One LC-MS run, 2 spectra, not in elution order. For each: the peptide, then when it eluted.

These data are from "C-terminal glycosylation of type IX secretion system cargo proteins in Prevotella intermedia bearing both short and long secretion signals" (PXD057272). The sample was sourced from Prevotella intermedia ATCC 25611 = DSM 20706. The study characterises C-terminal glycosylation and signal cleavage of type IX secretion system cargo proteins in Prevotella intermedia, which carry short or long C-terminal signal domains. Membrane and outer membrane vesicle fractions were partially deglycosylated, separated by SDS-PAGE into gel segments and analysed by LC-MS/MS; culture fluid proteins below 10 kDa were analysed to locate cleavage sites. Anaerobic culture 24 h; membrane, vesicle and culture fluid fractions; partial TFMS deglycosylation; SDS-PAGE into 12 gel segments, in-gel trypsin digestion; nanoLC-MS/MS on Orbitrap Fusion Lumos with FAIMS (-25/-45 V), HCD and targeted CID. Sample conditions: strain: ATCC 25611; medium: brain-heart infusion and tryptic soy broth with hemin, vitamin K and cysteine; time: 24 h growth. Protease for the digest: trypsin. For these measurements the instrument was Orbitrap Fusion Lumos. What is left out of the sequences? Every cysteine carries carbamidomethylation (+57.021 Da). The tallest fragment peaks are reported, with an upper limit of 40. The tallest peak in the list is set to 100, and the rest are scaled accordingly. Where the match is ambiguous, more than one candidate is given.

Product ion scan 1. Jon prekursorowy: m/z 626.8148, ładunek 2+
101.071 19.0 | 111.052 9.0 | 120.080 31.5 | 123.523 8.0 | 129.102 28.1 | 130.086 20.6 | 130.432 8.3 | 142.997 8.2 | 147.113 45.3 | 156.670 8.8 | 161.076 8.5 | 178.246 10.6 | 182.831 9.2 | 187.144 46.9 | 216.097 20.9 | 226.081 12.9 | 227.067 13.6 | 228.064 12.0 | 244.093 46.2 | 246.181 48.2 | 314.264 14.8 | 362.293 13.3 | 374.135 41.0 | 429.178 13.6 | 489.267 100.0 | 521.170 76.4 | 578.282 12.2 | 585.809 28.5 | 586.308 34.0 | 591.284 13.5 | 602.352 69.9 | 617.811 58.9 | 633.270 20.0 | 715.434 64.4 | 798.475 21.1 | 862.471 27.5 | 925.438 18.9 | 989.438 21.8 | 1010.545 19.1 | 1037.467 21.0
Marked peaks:
mz,ion
147.113,y1+ +K
246.181,y2+ +V
489.267,y5+ +GGE
602.352,y6+ +I
715.434,y7+ +L
862.471,y8+ +M(+15.99)
244.093,b2+ +QD
129.102,y1-H2O+
130.086,y1-NH3+
798.475,y8-CH4SO+
226.081,b2-H2O+
227.067,b2-NH3+
374.135,b3-NH3+
521.170,b4-NH3+
633.270,b5-H2O+
989.438,b9-H2O+
101.071,a1+
216.097,a2+
617.811,precursor-H2O++
120.080,immonium F
Candidate: QDFM(+15.99)LIGGEVK
Match confidence: 99%
RT: 38.2 min

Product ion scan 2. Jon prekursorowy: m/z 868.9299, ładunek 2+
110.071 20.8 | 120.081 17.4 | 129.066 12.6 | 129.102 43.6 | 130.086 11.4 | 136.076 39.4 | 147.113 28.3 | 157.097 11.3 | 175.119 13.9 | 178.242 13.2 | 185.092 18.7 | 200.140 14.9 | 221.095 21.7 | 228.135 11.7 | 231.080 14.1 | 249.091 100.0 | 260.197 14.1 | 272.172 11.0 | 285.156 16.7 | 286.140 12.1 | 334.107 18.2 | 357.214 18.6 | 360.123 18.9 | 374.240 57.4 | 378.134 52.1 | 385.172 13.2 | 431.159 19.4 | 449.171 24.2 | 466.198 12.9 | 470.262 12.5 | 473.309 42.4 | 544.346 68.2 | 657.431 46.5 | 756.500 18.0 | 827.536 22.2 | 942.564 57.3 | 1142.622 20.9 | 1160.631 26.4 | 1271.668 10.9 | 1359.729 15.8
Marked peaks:
mz,ion
147.113,y1+ +K
260.197,y2+ +L
374.240,y3+ +N
473.309,y4+ +V
544.346,y5+ +A
657.431,y6+ +I
756.500,y7+ +V
827.536,y8+ +A
942.564,y9+ +D
1160.631,y10+ +W(+31.99)
1359.729,y12+ +AQ
249.091,b2+ +M(+15.99)T
378.134,b3+ +E
449.171,b4+ +A
129.102,y1-H2O+
130.086,y1-NH3+
357.214,y3-NH3+
1142.622,y10-H2O+
1271.668,y11-NH3+
185.092,b2-CH4SO+
231.080,b2-H2O+
360.123,b3-H2O+
385.172,b4-CH4SO+
431.159,b4-H2O+
221.095,a2+
200.140,internal-NL-CO
228.135,internal-NL
285.156,internal-AVN
286.140,internal-DAV
334.107,internal-W(+31.99)D
Candidate: M(+15.99)TEAQW(+31.99)DAVIAVNLK
Match confidence: 90%
RT: 41.5 min